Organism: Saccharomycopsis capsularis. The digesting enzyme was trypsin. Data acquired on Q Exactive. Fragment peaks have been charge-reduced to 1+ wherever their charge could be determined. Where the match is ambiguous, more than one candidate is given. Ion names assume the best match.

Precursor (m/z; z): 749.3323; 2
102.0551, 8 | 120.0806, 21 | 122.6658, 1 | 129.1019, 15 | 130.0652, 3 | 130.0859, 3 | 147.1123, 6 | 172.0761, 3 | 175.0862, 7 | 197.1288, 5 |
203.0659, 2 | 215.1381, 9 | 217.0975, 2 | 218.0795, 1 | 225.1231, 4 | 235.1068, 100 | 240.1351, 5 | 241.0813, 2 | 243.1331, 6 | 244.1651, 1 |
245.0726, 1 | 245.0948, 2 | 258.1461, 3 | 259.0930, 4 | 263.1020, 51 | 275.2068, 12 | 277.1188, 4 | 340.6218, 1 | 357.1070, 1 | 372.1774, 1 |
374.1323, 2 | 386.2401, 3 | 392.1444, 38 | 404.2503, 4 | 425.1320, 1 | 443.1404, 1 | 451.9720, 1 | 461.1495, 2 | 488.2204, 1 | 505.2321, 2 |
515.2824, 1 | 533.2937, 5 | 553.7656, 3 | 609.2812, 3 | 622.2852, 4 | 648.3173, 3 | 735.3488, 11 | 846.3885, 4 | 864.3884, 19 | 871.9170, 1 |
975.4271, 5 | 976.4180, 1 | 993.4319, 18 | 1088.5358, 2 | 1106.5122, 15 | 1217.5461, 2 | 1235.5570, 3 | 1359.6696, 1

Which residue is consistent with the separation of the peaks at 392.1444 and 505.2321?
Observed difference: 113.0877. Matching residue: leucine or isoleucine (L/I). Residue mass: 113.0841.

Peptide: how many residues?
Peptide length = 12 residues.

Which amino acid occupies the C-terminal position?
K (lysine).

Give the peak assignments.
147.1123 y1+ | 275.2068 y2+ | 404.2503 y3+ | 533.2937 y4+ | 648.3173 y5+ | 735.3488 y6+ | 864.3884 y7+ | 993.4319 y8+ | 1106.5122 y9+ | 553.7656 y9++ | 1235.5570 y10+ | 263.1020 b2+ | 392.1444 b3+ | 505.2321 b4+ | 129.1019 y1-H2O+ | 130.0859 y1-NH3+ | 386.2401 y3-H2O+ | 515.2824 y4-H2O+ | 846.3885 y7-H2O+ | 975.4271 y8-H2O+ | 976.4180 y8-NH3+ | 488.2204 y8-H2O++ | 1217.5461 y10-H2O+ | 609.2812 y10-H2O++ | 245.0948 b2-H2O+ | 374.1323 b3-H2O+ | 235.1068 a2+ | 203.0659 int. SD | 215.1381 int. EL-CO | 225.1231 int. EL-H2O | 240.1351 int. EK-H2O | 241.0813 int. EE-H2O | 243.1331 int. EL | 258.1461 int. EK | 259.0930 int. EE | 277.1188 int. FE | 372.1774 int. ELE | 461.1495 int. EESD | 102.0551 E immonium | 120.0806 F immonium

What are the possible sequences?
DFELEESDEEKK, 0.99

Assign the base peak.
At m/z 235.1068: a2+, corresponding to the first 2 residues (DF), charge 1+, minus CO.

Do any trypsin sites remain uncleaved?
1 left uncut: after K11.